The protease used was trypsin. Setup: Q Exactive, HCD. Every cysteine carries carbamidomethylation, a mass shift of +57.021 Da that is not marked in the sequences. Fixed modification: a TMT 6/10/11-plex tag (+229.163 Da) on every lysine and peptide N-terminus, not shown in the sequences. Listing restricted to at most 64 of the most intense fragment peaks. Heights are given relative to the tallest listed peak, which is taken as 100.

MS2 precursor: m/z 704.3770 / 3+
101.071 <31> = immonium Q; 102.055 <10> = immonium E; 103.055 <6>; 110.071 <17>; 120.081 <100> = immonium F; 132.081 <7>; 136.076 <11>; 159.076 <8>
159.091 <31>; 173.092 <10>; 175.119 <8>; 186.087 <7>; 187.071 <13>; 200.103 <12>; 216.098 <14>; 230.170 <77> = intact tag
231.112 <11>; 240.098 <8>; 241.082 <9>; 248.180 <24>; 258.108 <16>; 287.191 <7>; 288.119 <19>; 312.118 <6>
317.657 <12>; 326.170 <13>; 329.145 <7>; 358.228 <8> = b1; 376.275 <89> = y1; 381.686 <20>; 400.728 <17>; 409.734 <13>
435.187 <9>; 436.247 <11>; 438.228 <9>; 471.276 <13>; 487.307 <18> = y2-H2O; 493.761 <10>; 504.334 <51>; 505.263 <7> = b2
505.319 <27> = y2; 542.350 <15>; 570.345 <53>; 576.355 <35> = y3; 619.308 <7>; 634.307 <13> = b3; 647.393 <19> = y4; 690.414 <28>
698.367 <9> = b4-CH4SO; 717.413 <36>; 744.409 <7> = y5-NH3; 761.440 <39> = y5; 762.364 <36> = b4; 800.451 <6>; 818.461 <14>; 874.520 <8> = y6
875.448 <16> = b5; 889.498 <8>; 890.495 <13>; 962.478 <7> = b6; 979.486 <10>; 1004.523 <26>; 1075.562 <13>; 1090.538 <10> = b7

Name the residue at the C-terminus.
K (lysine).

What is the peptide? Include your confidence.
QM[Oxidation]EQISQFLNAAEK
Assignment confidence: very strong

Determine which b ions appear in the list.
b1, b2, b3, b4, b5, b6 and b7.